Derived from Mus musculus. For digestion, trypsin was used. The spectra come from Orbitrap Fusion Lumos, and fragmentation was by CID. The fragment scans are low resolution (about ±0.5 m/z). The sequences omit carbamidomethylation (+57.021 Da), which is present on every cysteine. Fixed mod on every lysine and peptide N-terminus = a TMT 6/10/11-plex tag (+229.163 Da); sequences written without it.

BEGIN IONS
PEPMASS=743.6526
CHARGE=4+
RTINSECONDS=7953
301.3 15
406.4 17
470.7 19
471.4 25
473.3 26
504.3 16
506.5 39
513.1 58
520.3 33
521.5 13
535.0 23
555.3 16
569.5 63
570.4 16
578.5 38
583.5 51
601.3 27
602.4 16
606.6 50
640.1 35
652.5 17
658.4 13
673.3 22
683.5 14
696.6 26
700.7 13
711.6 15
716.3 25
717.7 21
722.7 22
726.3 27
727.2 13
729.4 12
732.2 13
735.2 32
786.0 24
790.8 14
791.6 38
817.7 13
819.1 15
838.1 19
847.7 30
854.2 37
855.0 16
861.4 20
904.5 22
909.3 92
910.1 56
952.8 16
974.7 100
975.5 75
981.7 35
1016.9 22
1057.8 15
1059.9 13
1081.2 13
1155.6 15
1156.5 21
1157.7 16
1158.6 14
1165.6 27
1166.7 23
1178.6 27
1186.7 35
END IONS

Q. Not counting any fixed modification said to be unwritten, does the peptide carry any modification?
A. Nope.

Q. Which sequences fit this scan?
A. TSHQQEAGSPSLQLLPSIEEHPK
Match probability: 0.99
Could also be: none

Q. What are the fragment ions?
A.
m/z 406.4: b5++
m/z 470.7: b6++
m/z 473.3: y2
m/z 506.5: b7++
m/z 535.0: b8++ or y7++
m/z 555.3: b3
m/z 578.5: b9++
m/z 583.5: y8++
m/z 606.6: y14+++
m/z 640.1: y9++
m/z 683.5: b4
m/z 696.6: y10++
m/z 790.8: b13++
m/z 847.7: b14++
m/z 909.3: y14++
m/z 952.8: y15++ or b16++
m/z 981.7: y6
m/z 1016.9: y17++
m/z 1081.2: y18++
m/z 1155.6: b9
m/z 1165.6: y8
m/z 1166.7: y8 13C

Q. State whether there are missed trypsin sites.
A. None present.

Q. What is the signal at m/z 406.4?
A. m/z 406.4 is labelled b5++, which refers to the first 5 residues (TSHQQ), charge 2+.